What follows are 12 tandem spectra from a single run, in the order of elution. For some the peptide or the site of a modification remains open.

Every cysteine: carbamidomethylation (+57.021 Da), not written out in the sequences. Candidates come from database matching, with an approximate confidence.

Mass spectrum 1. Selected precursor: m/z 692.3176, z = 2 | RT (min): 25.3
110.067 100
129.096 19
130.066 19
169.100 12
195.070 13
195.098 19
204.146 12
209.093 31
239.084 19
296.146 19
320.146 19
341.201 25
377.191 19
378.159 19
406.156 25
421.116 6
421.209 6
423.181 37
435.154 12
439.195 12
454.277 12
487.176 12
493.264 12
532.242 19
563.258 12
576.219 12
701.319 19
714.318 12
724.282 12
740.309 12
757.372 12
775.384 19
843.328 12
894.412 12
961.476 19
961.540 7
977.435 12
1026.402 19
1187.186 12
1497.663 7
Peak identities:
| m/z | ion |
|---|---|
| 204.146 | y2 +GK |
| 341.201 | y3 +H |
| 775.384 | y7 |
| 961.476 | y8 +W |
| 423.181 | b4 |
| 724.282 | b6 +WD |
| 757.372 | y7-H2O |
| 406.156 | b4-NH3 |
| 1026.402 | b9-NH3 |
Leading candidate: NNGHWDFTAHGK
Conf.: 90%
Calculated monoisotopic mass: 1382.6116 Da | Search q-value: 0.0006

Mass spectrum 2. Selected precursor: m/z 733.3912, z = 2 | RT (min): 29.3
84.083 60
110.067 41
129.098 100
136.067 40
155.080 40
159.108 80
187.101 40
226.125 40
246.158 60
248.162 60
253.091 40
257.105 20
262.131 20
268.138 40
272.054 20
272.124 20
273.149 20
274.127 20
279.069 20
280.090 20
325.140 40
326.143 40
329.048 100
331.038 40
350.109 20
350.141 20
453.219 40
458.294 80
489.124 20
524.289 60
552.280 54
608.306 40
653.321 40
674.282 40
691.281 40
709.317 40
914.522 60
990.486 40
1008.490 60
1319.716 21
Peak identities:
| m/z | ion |
|---|---|
| 248.162 | y2 +TK |
| 458.294 | y4 +PL |
| 914.522 | y9 |
| 187.101 | b2 +SV |
| 552.280 | b5 +IDH |
| 653.321 | b6 +T |
| 1008.490 | b10 |
| 990.486 | b10-H2O |
| 159.108 | a2 |
| 524.289 | a5 |
| 84.083 | imm. K-NH3 |
Leading candidate: SVIDHTGPSNPLTK
Conf.: 90%
Calculated monoisotopic mass: 1464.7573 Da | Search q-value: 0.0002

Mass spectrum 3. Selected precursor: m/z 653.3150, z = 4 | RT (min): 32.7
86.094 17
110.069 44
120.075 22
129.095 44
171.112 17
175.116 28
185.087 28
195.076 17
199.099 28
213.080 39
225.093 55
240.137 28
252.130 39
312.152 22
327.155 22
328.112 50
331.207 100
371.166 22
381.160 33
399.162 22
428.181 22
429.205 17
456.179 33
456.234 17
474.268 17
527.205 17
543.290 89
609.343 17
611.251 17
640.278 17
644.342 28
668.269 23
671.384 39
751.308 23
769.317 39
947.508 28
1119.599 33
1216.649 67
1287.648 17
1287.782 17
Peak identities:
| m/z | ion |
|---|---|
| 175.116 | y1 +R |
| 331.207 | y3 +VG |
| 543.290 | y5 +PD |
| 671.384 | y6 +K |
| 947.508 | y8 +FE |
| 474.268 | y8++ |
| 1119.599 | y10 +TA |
| 1216.649 | y11 +P |
| 1287.648 | y12 +A |
| 644.342 | y12++ |
| 225.093 | b2 +HS |
| 399.162 | b4 +SS |
| 611.251 | b6 +PD |
| 668.269 | b7 +G |
| 769.317 | b8 +T |
| 429.205 | y4-NH3 |
| 381.160 | b4-H2O |
| 751.308 | b8-H2O |
| 371.166 | a4 |
| 640.278 | a7 |
| 171.112 | int(VA) |
| 312.152 | int(PDV) |
| 328.112 | int(PDD) |
| 456.179 | int(PDDQ) |
| 110.069 | imm. H |
Leading candidate: HSSSPDGTPDDQVAPTAFEKPDVGR
Conf.: 99%
Calculated monoisotopic mass: 2609.1994 Da | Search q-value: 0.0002

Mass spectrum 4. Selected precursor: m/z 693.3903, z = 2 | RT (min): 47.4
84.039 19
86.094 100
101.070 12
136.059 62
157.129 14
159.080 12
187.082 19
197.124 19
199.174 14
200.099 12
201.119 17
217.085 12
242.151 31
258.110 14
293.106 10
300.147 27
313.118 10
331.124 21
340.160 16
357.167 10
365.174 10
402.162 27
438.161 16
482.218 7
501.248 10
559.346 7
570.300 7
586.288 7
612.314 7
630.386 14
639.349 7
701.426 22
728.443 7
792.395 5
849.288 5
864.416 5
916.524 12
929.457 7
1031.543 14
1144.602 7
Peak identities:
| m/z | ion |
|---|---|
| 559.346 | y5 |
| 630.386 | y6 +A |
| 701.426 | y7 +A |
| 916.524 | y9 +SQ |
| 1031.543 | y10 +D |
| 1144.602 | y11 +I |
| 242.151 | b3 +GAL |
| 101.070 | a2 |
| 313.118 | int(DSQ-H2O) |
| 331.124 | int(DSQ) |
| 402.162 | int(DSQA) |
| 86.094 | imm. L/I |
Leading candidate: GALIDSQAAIDALK
Conf.: 90%
Calculated monoisotopic mass: 1384.7562 Da | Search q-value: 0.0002

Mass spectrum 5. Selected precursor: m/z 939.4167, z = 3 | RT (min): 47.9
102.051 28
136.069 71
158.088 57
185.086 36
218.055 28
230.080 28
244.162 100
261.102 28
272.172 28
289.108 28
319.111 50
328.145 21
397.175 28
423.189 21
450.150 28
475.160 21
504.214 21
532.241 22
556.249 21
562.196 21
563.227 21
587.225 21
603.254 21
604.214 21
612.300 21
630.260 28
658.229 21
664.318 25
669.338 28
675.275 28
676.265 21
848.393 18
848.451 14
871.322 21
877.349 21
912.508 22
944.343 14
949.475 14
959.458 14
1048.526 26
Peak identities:
| m/z | ion |
|---|---|
| 244.162 | y2 +PK |
| 912.508 | y8 |
| 185.086 | b2 +SP |
| 877.349 | b8 |
| 630.260 | b6-H2O |
Leading candidate: SPDQYGDNCEVCGATYSPTELIDPK
Conf.: 60%
Not ruled out: other, 40%

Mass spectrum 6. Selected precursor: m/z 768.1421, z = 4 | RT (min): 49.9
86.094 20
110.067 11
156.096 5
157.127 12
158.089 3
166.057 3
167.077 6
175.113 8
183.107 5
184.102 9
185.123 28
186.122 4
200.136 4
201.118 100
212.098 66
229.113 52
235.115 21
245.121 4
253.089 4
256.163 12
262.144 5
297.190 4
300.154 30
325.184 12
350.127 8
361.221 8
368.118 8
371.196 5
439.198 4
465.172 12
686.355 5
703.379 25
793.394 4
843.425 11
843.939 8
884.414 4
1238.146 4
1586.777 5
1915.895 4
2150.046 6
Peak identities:
| m/z | ion |
|---|---|
| 175.113 | y1 +R |
| 262.144 | y2 +S |
| 361.221 | y3 +V |
| 703.379 | y6 +NVE |
| 793.394 | y14++ |
| 229.113 | b2 +DI |
| 300.154 | b3 +A |
| 158.089 | y1-NH3 |
| 245.121 | y2-NH3 |
| 686.355 | y6-NH3 |
| 201.118 | a2 |
| 185.123 | int(IA) |
| 212.098 | int(PN) |
| 235.115 | int(PH) |
| 253.089 | int(HD) |
| 256.163 | int(ALA) |
| 325.184 | int(IPN) |
| 368.118 | int(HDD) |
| 465.172 | int(PHDD) |
| 86.094 | imm. L/I |
Leading candidate: DIALAIPNIPHDDVPVGRDENDNVEVSR
Conf.: 90%
Calculated monoisotopic mass: 3068.5163 Da | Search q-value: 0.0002

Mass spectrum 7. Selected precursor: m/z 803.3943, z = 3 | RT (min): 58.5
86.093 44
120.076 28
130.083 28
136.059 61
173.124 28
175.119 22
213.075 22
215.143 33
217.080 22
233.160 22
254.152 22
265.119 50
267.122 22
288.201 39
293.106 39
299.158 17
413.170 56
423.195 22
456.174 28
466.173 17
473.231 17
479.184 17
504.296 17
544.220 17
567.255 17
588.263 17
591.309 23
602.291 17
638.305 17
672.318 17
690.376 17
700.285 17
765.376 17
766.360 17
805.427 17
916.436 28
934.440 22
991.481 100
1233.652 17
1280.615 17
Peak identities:
| m/z | ion |
|---|---|
| 175.119 | y1 +R |
| 288.201 | y2 +I |
| 504.296 | y4 +SE |
| 591.309 | y5 +S |
| 690.376 | y6 +V |
| 805.427 | y7 +D |
| 934.440 | y8 +E |
| 991.481 | y9 +G |
| 916.436 | y8-H2O |
| 120.076 | a1 |
| 233.160 | a2 |
Leading candidate: FISTDGNLEVVLEGEDVSSEIR
Conf.: 90%
Calculated monoisotopic mass: 2407.1755 Da | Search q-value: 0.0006

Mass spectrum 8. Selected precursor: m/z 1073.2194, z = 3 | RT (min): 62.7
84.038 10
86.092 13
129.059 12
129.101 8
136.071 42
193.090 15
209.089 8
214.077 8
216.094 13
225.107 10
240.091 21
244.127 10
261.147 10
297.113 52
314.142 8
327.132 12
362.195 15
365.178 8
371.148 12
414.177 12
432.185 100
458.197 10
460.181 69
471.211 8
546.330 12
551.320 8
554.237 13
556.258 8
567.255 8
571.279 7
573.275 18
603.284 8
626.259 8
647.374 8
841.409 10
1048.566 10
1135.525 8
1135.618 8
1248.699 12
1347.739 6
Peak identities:
| m/z | ion |
|---|---|
| 261.147 | y2 +NK |
| 362.195 | y3 +T |
| 546.330 | y5 +AL |
| 647.374 | y6 +T |
| 1048.566 | y10 |
| 1135.525 | y11 +S |
| 1347.739 | y13 +VL |
| 240.091 | b2 +[-17.0265]-QQ |
| 297.113 | b3 +G |
| 460.181 | b4 +Y |
| 573.275 | b5 +L |
| 129.101 | y1-H2O |
| 244.127 | y2-NH3 |
| 556.258 | b5-NH3 |
| 841.409 | b8-H2O |
| 432.185 | a4 |
| 216.094 | int(NT) |
| 314.142 | int(AQN) |
Leading candidate: [-17.0265]-QQGYLANTEASGAQNIQLVLSTDNATALTNK
Conf.: 90%
Calculated monoisotopic mass: 3216.5899 Da | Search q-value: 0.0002

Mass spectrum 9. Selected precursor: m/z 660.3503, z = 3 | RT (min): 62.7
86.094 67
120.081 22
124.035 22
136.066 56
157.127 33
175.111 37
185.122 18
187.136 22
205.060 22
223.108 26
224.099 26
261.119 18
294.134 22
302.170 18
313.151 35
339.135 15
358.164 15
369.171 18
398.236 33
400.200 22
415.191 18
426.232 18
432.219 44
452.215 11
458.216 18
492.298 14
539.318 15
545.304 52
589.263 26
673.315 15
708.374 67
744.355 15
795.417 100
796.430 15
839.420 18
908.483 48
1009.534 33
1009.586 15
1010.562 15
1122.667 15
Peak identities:
| m/z | ion |
|---|---|
| 432.219 | y4 |
| 545.304 | y5 +L |
| 708.374 | y6 +Y |
| 795.417 | y7 +S |
| 908.483 | y8 +L |
| 1009.534 | y9 +T |
| 205.060 | b2 +GM[+15.9949] |
| 673.315 | b7 |
| 744.355 | b8 +A |
| 358.164 | y3-NH3 |
| 415.191 | y4-NH3 |
| 839.420 | b9-H2O |
| 302.170 | int(TLS) |
| 313.151 | int(PGSA) |
| 426.232 | int(PGSAL) |
| 539.318 | int(PGSALL) |
| 86.094 | imm. L/I |
| 796.430 | y7 13C |
Leading candidate: GM[+15.9949]LNPGSALLTLSYLGAER
Conf.: 99%
Calculated monoisotopic mass: 1978.0194 Da | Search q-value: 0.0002

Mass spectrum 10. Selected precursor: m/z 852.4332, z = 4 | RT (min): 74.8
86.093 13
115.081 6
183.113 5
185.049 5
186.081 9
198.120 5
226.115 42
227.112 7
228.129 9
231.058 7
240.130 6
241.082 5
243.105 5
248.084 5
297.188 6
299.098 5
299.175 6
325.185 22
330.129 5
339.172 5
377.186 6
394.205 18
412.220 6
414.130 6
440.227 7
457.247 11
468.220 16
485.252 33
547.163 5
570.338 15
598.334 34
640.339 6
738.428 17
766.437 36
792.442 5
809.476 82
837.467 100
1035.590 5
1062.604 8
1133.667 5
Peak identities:
| m/z | ion |
|---|---|
| 248.084 | y2 +ND |
| 299.175 | b3 +RAA |
| 485.252 | b5 +GE |
| 598.334 | b6 +L |
| 766.437 | b8 +PA |
| 837.467 | b9 +A |
| 1062.604 | b11 +PQ |
| 231.058 | y2-NH3 |
| 547.163 | y6-NH3 |
| 339.172 | b4-NH3 |
| 468.220 | b5-NH3 |
| 570.338 | a6 |
| 738.428 | a8 |
| 809.476 | a9 |
| 325.185 | int(PQV) |
| 330.129 | int(EEA) |
| 412.220 | int(PQVS) |
| 640.339 | int(PQVSVE) |
Leading candidate: RAAGELPAAPQVSVEEASANLAELLNAGLGGSDND
Conf.: 60%
Not ruled out: other, 40%

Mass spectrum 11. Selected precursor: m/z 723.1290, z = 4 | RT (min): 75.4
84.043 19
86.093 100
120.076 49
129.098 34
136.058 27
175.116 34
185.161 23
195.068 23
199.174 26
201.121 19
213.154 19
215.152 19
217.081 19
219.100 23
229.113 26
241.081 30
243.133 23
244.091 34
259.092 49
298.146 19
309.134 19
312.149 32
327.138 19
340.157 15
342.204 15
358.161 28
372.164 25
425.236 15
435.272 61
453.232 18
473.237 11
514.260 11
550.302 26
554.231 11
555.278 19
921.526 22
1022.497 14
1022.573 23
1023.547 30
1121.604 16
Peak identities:
| m/z | ion |
|---|---|
| 175.116 | y1 +R |
| 435.272 | y3 +FI |
| 550.302 | y4 +D |
| 1022.497 | y8 |
| 1121.604 | y9 +V |
| 259.092 | b2 +EE |
| 358.161 | b3 +V |
| 241.081 | b2-H2O |
| 340.157 | b3-H2O |
| 453.232 | b4-H2O |
| 244.091 | int(DGA) |
| 342.204 | int(EVI) |
| 473.237 | int(TNKE) |
| 84.043 | imm. E-H2O |
Leading candidate: EEVIEELTDLLIQDGAVTNKEDFIR
Conf.: 90%
Calculated monoisotopic mass: 2888.4655 Da | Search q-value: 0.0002

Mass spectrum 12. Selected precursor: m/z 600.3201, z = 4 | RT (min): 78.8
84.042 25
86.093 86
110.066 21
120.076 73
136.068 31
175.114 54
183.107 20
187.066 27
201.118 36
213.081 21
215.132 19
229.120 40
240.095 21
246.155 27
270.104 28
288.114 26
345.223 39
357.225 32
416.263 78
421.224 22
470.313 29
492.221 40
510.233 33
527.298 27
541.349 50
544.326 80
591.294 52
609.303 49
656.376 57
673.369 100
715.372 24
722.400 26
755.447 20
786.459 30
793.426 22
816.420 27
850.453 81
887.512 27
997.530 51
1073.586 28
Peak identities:
| m/z | ion |
|---|---|
| 175.114 | y1 +R |
| 421.224 | y3 +VM[+15.9949] |
| 715.372 | b7 |
| 816.420 | b8 +T |
| 357.225 | y3-CH4SO |
| 470.313 | y4-CH4SO |
| 541.349 | y5-CH4SO |
| 656.376 | y6-CH4SO |
| 755.447 | y7-CH4SO |
| 84.042 | imm. E-H2O |
Leading candidate: KGETLADTISVISTYVDAIVM[+15.9949]R
Conf.: 60%
Not ruled out: other, 40%

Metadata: Phosphoproteomic-style LC-MS/MS runs of what is probably Klebsiella pneumoniae, with peptides enriched by hydroxy acid-modified metal oxide chromatography (HAMMOC). Runs include enriched samples, a precipitate fraction and a magA-labelled sample set, each in duplicate. Proteolysis: trypsin.